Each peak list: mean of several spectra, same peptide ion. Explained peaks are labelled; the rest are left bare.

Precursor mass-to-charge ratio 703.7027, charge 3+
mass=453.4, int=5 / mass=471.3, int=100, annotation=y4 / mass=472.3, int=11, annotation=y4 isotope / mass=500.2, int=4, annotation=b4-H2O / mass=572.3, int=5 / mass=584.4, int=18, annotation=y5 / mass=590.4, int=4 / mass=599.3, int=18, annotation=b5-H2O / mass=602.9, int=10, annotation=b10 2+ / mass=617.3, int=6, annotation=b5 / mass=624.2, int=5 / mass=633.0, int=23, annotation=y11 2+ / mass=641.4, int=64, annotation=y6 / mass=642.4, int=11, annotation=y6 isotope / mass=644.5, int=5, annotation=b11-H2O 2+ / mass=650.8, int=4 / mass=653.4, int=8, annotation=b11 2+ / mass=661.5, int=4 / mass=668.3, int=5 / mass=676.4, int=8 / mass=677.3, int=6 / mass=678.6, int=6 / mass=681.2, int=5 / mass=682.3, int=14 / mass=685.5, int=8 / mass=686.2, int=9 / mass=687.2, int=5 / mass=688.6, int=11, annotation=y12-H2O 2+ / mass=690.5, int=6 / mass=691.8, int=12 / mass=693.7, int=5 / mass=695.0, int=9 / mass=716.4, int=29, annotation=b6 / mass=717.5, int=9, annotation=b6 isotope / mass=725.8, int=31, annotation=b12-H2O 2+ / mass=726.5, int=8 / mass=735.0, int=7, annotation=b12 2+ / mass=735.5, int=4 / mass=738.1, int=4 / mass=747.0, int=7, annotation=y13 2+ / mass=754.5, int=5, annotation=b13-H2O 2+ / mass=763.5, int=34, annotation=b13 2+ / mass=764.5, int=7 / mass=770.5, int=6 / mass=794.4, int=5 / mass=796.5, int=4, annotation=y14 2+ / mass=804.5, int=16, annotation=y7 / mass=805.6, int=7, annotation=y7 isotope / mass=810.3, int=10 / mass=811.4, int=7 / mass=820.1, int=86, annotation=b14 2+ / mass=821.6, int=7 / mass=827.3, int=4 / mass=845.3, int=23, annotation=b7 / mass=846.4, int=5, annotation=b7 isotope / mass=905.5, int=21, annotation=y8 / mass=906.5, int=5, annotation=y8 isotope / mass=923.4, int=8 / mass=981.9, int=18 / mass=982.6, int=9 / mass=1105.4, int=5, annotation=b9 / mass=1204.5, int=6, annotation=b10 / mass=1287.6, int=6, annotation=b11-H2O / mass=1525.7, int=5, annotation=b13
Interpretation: EM(+15.99)LQVVEPYVTYGIPNLK, probability 99%
Modified residues: oxidation on M2
Molecular formula: C97H153N21O29S
Theoretical neutral mass: 2108.0864 Da
Matched intensity: 73%
Protein: Large ribosomal subunit protein uL30C (rpl701, O60143)

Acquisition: The sample analysed here came from Schizosaccharomyces pombe. The fragmentation method was CID. The fragment scans are low resolution (about ±0.5 m/z).